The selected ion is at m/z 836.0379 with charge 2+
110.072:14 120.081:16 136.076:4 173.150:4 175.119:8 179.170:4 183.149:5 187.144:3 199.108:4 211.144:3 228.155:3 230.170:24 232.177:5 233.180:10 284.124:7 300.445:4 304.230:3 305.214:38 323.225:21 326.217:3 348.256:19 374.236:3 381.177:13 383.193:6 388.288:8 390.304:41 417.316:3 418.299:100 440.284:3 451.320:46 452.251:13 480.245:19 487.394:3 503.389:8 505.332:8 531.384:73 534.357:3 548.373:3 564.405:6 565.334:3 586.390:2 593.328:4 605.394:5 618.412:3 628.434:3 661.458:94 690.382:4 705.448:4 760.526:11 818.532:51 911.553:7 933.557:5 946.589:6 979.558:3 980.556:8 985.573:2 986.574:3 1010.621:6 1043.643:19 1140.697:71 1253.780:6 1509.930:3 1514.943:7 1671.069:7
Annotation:
mz,ion
183.149,int. LP-28
211.144,int. LP
284.124,int. PGE
305.214,cleaved tag
381.177,int. PPGE
383.193,int. PGEV
390.304,a1
418.299,b1
451.320,y1
480.245,int. PPGEV
503.389,a2
531.384,b2
564.405,y2
593.328,int. PGEVPL
628.434,b3
661.458,y3
760.526,y4
911.553,b6
946.589,y6
1010.621,b7
1043.643,y7
1140.697,y8
1253.780,y9
1671.069,p
Candidate peptides:
1. (+304.21)-ILPPGEVPLK(+304.21) (prob. 99%)
Formula: C67[13C]14H137N13[15N]4O19; Matched intensity: 67%; Backbone bonds with an ion: 8 of 9; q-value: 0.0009; Protein's organism: Homo sapiens; Order taken from the database: G5-E6

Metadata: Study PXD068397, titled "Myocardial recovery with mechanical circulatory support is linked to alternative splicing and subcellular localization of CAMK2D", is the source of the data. Species sampled: Homo sapiens. Protease used: trypsin. Which instrument? Q Exactive HF-X. Note that fragments of known charge are reported as if singly charged.